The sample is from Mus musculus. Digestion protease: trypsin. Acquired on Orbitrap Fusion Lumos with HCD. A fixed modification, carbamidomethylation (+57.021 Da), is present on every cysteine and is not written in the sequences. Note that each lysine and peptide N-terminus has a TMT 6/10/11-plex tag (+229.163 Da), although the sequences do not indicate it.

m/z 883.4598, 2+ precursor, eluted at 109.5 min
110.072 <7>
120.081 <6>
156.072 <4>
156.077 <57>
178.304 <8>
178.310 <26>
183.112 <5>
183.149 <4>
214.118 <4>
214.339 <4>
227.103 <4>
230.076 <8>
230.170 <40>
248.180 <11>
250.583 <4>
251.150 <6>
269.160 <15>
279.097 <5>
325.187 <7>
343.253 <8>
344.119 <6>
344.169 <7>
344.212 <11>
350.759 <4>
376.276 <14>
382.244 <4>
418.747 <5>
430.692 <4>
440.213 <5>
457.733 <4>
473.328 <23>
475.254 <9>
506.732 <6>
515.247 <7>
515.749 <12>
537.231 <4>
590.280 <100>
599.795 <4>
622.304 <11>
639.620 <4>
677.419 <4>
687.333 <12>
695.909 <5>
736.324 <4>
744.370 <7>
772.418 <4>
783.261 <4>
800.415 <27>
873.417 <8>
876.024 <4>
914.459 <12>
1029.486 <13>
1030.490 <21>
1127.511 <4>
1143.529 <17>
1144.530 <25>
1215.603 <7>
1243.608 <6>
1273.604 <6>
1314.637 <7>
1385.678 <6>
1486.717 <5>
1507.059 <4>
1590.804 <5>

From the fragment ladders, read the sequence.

The precursor sits at m/z 883.4598 with charge 2+, so the neutral mass is 1764.905 Da.

Beginning at water plus a proton (19.018), read the y ions from the C-terminus:
y1 156.077: +137.059 = H
y2 269.160: +113.083 = L/I
y3 382.244: +113.084 = L/I
Last y ion to whole peptide (MH+): 1383.67 = a stretch of undetermined residues

With a proton (1.007) as the starting point, the b ladder from the N-terminus reads:
b1 344.212: +343.205 = N with the terminal +229.16
b2 475.254: +131.042 = M
b3 590.280: +115.026 = D
b4 687.333: +97.053 = P
b5 800.415: +113.082 = L/I
b6 914.459: +114.044 = N
b7 1029.486: +115.027 = D
b8 1143.529: +114.043 = N

Joining the ladders at b 1143.529 and y 382.244: 241.15 = a gap that could be L/I + Q

So far the sequence reads NMDPLNDN[gap 241.15]LLH, with masses in place of the unread parts. Each L may be isoleucine.

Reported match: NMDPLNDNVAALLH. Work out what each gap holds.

241.15: VAA, 241.143 by calculation
The peptide's calculated mass is 1764.903 Da.

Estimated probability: 99%
Fragment ions: 590.280 [b3], 156.077 [y1], 230.170 [tag ion], 800.415 [b5], 1143.529 [b8], 269.160 [y2], 1029.486 [b7], 687.333 [b4], 914.459 [b6], 344.212 [b1], 475.254 [b2], 230.076 [ND internal], 325.187 [PLN internal], 110.072 [immonium H], 344.119 [NDN internal], 251.150 [y2-H2O], 440.213 [DPLN internal], 382.244 [y3], 772.418 [a5], 214.118 [NV internal]